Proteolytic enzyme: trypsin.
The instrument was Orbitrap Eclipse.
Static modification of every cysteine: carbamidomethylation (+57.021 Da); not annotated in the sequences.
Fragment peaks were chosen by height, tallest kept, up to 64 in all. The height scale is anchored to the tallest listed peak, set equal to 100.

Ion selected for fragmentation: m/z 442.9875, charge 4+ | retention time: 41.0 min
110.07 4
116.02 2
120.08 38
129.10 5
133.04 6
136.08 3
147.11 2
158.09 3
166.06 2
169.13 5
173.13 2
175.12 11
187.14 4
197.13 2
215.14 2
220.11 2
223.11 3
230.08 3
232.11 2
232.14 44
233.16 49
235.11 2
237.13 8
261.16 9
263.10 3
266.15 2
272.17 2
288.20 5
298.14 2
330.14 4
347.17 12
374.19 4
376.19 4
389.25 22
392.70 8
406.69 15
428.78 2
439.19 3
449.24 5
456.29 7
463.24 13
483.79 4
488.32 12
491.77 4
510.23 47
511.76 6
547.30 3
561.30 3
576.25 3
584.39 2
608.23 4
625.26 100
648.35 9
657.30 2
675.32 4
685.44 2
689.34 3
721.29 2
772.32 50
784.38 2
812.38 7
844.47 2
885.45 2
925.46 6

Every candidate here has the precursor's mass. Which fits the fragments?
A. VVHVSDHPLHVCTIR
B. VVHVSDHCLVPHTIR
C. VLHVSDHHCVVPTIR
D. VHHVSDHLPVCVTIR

Select D (VHHVSDHLPVCVTIR).

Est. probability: 0.99
Identified fragments: [(110.07, "immonium H"), (133.04, "immonium C(cam)"), (158.09, "y1-NH3"), (175.12, "y1"), (237.13, "b2"), (288.20, "y2"), (374.19, "b3"), (389.25, "y3"), (406.69, "b7(2+)"), (439.19, "HVSD internal"), (463.24, "b8(2+)"), (488.32, "y4"), (511.76, "b9(2+)"), (561.30, "b10(2+)"), (648.35, "y5"), (675.32, "b6"), (784.38, "a7"), (812.38, "b7"), (844.47, "y7"), (925.46, "b8")]